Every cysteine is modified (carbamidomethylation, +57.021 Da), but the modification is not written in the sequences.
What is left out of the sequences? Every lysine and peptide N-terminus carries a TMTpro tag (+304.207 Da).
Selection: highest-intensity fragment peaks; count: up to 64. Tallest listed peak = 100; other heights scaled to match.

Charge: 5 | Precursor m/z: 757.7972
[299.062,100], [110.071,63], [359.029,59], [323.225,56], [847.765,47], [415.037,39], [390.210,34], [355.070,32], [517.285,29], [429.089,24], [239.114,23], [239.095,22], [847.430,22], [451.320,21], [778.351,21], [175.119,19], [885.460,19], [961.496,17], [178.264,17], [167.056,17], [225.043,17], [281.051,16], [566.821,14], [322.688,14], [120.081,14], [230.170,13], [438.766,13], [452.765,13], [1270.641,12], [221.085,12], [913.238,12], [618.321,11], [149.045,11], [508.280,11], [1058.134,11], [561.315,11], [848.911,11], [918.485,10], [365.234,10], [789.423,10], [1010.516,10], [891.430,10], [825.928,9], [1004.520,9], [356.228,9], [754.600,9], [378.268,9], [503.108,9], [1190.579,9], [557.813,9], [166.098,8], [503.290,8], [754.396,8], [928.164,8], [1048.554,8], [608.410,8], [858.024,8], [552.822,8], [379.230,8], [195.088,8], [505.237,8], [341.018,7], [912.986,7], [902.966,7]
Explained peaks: 175.12 y1+ +R | 390.21 y3+ +NT | 505.24 y4+ +D | 618.32 y5+ +L | 778.35 y6+ +C | 891.43 y7+ +L | 1004.52 y8+ +L | 1270.64 y18++ | 847.43 y18+++ | 322.69 b3++ +HTT | 379.23 b4++ +I | 452.77 b5++ +F | 517.29 b6++ +E | 566.82 b7++ +V | 508.28 b6-H2O++ | 557.81 b7-H2O++ | 754.40 precursor-NH3^5 | 110.07 imm(H) | 120.08 imm(F) | 754.60 precursor-NH3^5 isotope | 847.77 y18+++ isotope
Peptide matches:
- HTTIFEVLPEKADRDQYELLCLDNTR, 0.90
PTMs: only the fixed ones
Formula: C154[13C]14H268N40[15N]4O52S
Mass error: -6.7 ppm
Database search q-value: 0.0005
Protein match: Serotransferrin (Tf, Q921I1)
Location: 226-251
Species: Mus musculus
Order taken from the database: H1-T3, P9-E18, N24-T25

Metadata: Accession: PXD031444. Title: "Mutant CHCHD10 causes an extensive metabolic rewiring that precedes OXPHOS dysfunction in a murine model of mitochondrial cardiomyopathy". This one is from Mus musculus. Protease used: trypsin. The measurements used Orbitrap Fusion Lumos as the mass spectrometer and HCD for fragmentation.